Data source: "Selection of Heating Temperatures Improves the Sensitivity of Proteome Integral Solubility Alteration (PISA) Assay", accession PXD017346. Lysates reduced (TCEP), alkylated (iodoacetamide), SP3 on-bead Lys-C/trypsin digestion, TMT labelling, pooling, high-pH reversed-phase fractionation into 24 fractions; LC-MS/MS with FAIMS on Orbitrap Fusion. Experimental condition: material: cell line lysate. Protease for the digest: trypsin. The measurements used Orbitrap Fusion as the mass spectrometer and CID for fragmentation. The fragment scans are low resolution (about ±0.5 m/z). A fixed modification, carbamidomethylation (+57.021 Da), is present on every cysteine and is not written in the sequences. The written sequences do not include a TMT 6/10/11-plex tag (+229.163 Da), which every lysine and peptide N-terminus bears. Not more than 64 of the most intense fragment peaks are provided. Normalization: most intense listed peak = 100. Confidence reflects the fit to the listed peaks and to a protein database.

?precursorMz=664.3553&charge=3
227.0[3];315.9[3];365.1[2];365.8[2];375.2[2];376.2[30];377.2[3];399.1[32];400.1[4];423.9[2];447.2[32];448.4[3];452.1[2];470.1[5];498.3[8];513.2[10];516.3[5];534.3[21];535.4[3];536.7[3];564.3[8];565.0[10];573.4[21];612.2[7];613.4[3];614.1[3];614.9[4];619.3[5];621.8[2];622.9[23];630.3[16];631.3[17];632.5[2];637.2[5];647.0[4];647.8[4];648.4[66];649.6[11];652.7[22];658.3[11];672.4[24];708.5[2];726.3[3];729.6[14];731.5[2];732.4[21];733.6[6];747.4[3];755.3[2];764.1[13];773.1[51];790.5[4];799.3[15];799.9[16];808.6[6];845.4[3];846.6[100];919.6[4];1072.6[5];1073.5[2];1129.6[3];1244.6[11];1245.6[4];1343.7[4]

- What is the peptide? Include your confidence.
  EM(ox)ILNPEGDVNSAK
Posterior probability: 0.99

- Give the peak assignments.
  {"y1": 376.2, "y1 M+1": 377.2, "y2": 447.2, "y2 M+1": 448.4, "y3": 534.3, "y3 M+1": 535.4, "b7(2+)": 536.7, "y9-H2O(2+)": 564.3, "y9(2+)": 573.4, "b3": 619.3, "b9(2+)": 622.9, "y10(2+) or y4-H2O": 630.3, "y4-NH3": 631.3, "y4-NH3 M+1": 632.5, "y4": 648.4, "precursor-H2O(3+)": 658.3, "b10(2+)": 672.4, "b11(2+)": 729.6, "b4": 732.4, "b4 M+1": 733.6, "y5": 747.4, "b12-H2O(2+)": 764.1, "b12(2+)": 773.1, "b13-H2O(2+)": 799.3, "y6-NH3": 845.4, "y7": 919.6, "b7": 1072.6, "b7 M+1": 1073.5, "b8": 1129.6, "b9": 1244.6, "b9 M+1": 1245.6, "b10": 1343.7}

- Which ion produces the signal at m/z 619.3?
  The ion at m/z 619.3 is b3, corresponding to the first 3 residues (EMI), charge 1+.

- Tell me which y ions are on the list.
  y1, y2, y3, y4, y5, y7 and y9.

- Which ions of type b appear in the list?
  b3, b4, b7, b8, b9, b10, b11 and b12.